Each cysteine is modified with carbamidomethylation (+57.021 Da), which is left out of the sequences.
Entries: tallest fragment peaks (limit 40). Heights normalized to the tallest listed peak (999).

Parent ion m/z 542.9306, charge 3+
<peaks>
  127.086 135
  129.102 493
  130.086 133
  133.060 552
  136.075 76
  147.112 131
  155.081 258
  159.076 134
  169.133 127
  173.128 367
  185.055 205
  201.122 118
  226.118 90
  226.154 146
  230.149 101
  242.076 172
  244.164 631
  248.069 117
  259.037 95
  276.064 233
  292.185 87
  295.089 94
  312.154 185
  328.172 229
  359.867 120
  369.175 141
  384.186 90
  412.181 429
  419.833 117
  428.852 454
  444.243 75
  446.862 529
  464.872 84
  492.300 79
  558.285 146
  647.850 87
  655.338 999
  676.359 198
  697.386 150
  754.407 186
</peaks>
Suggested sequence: DCGPVDTKVPGAGEPK (fairly confident, 90%)
PTMs: only the fixed ones; Elemental formula: C68H111N19O25S; Calculated monoisotopic mass: 1625.7719 Da; Share of listed intensity explained: 53%; Bond coverage: 7 of 15
Peak assignments: 129.102 -> y1-H2O, 130.086 -> y1-NH3, 147.112 -> y1, 226.118 -> int. PGA, 226.154 -> y2-H2O, 244.164 -> y2, 248.069 -> a2, 276.064 -> b2, 312.154 -> int. PVD, 328.172 -> y7++, 369.175 -> int. GPVD, 412.181 -> int. PGAGE, 444.243 -> int. VDTK, 558.285 -> y6, 647.850 -> y13++, 655.338 -> y7, 676.359 -> y14++, 754.407 -> y8

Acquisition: The sample derives from Homo sapiens. Conditions of this sample: strain: MDA-MB-231; material: conditioned medium (secretome); method: SILAC, Q Exactive. The protease used was trypsin. Which fragmentation method? HCD.